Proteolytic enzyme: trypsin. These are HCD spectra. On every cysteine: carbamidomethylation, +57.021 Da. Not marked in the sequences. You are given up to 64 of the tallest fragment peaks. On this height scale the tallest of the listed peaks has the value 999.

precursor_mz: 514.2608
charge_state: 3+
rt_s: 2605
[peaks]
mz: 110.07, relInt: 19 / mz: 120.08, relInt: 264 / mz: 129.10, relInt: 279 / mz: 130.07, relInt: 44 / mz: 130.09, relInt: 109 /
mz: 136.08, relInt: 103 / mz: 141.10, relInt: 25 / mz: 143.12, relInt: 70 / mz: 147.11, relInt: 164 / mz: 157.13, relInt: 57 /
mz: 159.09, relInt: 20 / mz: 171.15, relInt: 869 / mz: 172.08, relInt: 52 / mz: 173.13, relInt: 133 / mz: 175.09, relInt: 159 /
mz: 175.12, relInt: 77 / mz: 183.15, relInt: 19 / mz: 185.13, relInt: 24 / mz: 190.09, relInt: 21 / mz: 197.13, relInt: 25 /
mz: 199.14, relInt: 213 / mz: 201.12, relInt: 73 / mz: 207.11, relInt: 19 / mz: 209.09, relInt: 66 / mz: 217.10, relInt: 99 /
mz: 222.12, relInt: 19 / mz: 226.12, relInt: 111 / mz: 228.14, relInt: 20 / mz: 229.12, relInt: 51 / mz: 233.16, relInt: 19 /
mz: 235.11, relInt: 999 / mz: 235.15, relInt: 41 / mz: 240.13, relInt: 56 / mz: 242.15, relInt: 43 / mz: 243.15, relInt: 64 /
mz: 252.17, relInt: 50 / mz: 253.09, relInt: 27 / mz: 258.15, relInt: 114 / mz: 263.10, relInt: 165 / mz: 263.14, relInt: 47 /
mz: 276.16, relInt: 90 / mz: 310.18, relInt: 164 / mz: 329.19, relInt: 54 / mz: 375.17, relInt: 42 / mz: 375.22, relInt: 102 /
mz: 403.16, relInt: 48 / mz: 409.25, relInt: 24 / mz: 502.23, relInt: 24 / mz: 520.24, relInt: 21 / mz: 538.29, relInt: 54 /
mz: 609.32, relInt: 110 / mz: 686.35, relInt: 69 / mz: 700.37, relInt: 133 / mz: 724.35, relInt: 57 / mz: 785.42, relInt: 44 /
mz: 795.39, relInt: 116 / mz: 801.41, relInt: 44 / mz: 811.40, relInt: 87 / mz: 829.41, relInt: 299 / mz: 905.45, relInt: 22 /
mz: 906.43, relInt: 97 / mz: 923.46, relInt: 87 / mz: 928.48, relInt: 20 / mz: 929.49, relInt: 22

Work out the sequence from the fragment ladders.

Precursor record: m/z 514.2608 | charge 3+ | neutral mass 1539.761 Da.

The y series goes from the C-terminus, and its starting value is water plus a proton (19.018):
y1 147.11: +128.09 = K
y2 276.16: +129.05 = E
y3 375.22: +99.06 = V
y4 538.29: +163.07 = Y
y5 609.32: +71.03 = A
y6 724.35: +115.03 = D
y7 795.39: +71.04 = A
y8 923.46: +128.07 = Q
Delta mass, final y ion to intact peptide (MH+): 617.31 = a gap of unknown composition

Result: [617.31]QADAYVEK, incomplete where a mass is shown.

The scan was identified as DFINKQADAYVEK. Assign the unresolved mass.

- DFINK: calculated 617.317, observed 617.31
Calculated mass 1539.757 Da; observed 1539.761 Da.

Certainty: 0.99
Annotated peaks: 147.11 [y1], 276.16 [y2], 375.22 [y3], 538.29 [y4], 609.32 [y5], 724.35 [y6], 795.39 [y7], 923.46 [y8], 263.10 [b2], 129.10 [y1-H2O], 130.09 [y1-NH3], 258.15 [y2-H2O], 130.07 [y2-NH3^2+], 905.45 [y8-H2O], 906.43 [y8-NH3], 235.11 [a2], 201.12 [VE-CO internal], 228.14 [IN internal], 229.12 [VE internal], 235.15 [YV-CO internal], 243.15 [NK internal], 263.14 [YV internal], 120.08 [immonium F], 136.08 [immonium Y]